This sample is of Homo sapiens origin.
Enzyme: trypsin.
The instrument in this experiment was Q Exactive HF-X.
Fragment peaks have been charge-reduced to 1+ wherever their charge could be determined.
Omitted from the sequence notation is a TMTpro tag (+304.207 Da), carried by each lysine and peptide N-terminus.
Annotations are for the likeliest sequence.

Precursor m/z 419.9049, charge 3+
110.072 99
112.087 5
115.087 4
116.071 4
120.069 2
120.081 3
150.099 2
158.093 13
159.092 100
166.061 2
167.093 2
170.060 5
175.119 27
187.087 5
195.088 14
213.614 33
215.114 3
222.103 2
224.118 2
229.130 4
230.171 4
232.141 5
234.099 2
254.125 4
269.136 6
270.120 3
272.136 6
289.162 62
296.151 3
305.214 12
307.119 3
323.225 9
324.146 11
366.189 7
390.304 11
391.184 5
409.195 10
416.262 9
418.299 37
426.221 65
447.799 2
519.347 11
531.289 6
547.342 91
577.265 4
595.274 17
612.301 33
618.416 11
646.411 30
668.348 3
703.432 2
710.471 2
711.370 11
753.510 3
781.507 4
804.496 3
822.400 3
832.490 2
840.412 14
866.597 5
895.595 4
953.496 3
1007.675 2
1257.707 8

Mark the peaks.
- 175.119: y_1 +R
- 232.141: y_2 +G
- 289.162: y_3 +G
- 426.221: y_4 +H
- 213.614: y_4²⁺
- 612.301: y_5 +W
- 711.370: y_6 +V
- 840.412: y_7 +E
- 418.299: b_1 +L
- 547.342: b_2 +E
- 646.411: b_3 +V
- 832.490: b_4 +W
- 158.093: y_1-NH3
- 215.114: y_2-NH3
- 272.136: y_3-NH3
- 409.195: y_4-NH3
- 595.274: y_5-NH3
- 822.400: y_7-H2O
- 390.304: a_1
- 519.347: a_2
- 618.416: a_3
- 804.496: a_4
- 1257.707: precursor
- 167.093: int. HG-CO
- 195.088: int. HG
- 296.151: int. WH-CO
- 324.146: int. WH
- 110.072: immonium H
- 112.087: immonium R-NH3
- 159.092: immonium W
- 305.214: intact tag

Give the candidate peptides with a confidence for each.
1. LEVWHGGR, firm

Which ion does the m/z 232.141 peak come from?
m/z: 232.141 | Ion: y_2 | Description: the last 2 residues (GR), charge 1+

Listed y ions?
y1, y2, y3, y4, y5, y6 and y7.

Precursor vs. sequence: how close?
Taking 419.9056 as the calculated m/z, the error equals -1.7 ppm.